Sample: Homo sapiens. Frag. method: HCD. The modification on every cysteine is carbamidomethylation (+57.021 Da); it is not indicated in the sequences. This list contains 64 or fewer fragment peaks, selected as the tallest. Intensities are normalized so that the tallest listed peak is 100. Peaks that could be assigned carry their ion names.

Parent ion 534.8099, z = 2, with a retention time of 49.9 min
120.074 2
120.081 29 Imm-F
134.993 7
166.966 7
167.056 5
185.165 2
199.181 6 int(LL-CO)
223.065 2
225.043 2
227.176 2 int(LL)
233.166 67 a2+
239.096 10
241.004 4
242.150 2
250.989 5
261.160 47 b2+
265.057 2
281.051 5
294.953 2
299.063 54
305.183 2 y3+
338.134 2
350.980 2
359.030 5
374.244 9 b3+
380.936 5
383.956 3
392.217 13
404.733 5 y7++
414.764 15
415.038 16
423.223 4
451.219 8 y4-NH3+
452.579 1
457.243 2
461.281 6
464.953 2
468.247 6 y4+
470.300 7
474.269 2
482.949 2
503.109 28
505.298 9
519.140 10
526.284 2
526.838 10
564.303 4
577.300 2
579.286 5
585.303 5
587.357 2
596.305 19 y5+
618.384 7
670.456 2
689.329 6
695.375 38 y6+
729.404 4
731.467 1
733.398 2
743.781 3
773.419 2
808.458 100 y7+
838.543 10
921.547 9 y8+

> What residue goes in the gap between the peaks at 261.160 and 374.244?
It works out to 113.084, which fits leucine or isoleucine (L/I) (residue mass 113.084).

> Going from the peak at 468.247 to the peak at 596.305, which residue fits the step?
Gap 128.058: glutamine (Q), residue mass 128.059.

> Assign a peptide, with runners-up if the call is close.
FLLVQYSAK
How sure: high